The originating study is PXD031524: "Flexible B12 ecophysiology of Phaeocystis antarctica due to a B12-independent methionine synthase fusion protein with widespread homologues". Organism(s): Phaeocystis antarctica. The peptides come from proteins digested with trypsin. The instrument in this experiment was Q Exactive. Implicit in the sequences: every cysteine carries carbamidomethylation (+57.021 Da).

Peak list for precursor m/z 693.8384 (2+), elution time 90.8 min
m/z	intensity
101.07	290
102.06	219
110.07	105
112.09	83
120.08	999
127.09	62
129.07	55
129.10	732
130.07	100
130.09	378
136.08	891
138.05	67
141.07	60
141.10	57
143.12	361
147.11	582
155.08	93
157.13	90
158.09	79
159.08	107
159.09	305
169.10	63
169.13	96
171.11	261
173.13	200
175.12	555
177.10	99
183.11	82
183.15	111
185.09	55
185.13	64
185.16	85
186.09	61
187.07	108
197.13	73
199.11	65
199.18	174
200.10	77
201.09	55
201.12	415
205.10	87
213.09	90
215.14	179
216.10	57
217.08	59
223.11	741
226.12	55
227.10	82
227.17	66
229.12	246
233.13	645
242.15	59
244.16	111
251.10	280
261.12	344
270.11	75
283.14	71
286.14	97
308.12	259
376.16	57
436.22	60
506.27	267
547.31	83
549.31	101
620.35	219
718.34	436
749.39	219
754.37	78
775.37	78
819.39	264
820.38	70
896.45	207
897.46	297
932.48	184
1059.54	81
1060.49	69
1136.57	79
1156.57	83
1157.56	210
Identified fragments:
y1 +R 175.12
y3 +LW(+31.99) 506.27
y5 +PD 718.34
y6 +T 819.39
y7 +L 932.48
y9 +GF 1136.57
b2 +SY 251.10
b3 +G 308.12
y1-NH3 158.09
y2-NH3 376.16
a2 223.11
immonium R-NH3 112.09
immonium F 120.08
immonium Y 136.08
immonium W 159.09
Possible peptides:
1. SYGFLTPDLW(+31.99)R [90%]
Modifications: dioxidation on W10; Monoisotopic mass: 1385.6616 Da; Error: +0.5 ppm; Explained intensity: 36%; Bonds covered: 7 of 10; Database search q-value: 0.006; Measured neutral mass: 1385.662 Da